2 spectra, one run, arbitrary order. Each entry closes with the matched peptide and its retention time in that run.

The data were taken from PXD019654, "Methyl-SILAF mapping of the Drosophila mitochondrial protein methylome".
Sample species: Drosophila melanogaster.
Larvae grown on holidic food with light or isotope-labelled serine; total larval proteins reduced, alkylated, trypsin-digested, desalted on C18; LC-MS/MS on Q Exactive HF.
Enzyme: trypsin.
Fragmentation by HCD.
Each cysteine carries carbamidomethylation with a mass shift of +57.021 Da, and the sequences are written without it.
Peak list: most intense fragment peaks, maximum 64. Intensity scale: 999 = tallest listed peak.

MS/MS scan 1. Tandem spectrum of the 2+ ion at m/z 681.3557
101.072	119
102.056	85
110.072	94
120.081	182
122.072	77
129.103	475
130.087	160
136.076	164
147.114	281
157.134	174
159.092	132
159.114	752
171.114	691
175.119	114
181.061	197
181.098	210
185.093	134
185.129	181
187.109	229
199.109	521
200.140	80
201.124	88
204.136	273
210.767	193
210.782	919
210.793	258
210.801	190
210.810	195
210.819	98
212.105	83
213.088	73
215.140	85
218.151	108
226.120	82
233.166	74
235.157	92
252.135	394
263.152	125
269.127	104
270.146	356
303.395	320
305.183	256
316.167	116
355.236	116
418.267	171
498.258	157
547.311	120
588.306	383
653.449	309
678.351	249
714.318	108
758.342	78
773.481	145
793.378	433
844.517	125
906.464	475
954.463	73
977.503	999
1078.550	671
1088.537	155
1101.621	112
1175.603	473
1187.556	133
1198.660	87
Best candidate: SVPTALDMELTGK (confidence 0.99)
Ions assigned:
977.503 → y9
159.114 → a2
1078.550 → y10
129.103 → y1-H2O
906.464 → y8
1175.603 → y11
793.378 → y7
252.135 → int PTA-H2O
588.306 → y11++
270.146 → int PTA
147.114 → y1
204.136 → y2
305.183 → y3
678.351 → y6
187.109 → b2
418.267 → y4
130.087 → y1-NH3
498.258 → int PTALD
547.311 → y5
102.056 → imm. E
RT: 104.8 min

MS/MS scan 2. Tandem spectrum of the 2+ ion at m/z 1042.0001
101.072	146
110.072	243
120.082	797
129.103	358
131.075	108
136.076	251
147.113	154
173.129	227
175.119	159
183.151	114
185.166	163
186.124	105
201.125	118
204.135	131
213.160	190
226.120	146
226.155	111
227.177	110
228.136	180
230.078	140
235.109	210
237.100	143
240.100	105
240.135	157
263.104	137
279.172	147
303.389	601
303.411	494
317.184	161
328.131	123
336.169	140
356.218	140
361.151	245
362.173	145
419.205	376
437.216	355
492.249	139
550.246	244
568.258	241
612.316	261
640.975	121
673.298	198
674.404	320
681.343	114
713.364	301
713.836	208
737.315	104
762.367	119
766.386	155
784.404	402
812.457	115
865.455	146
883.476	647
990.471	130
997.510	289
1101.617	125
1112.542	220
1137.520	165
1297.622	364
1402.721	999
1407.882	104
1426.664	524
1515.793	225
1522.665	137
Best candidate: DFVLHTAVNDGQEFSGSIF (confidence 0.99)
Ions assigned:
120.082 → imm. F
883.476 → b8
1426.664 → b13
784.404 → b7
1297.622 → b12
713.364 → b6
997.510 → b9
612.316 → b5
110.072 → imm. H
1112.542 → b10
235.109 → a2
713.836 → b13++
766.386 → b7-H2O
279.172 → y2
101.072 → imm. Q
865.455 → b8-H2O
362.173 → b3
492.249 → y5-H2O
263.104 → b2
RT: 136.5 min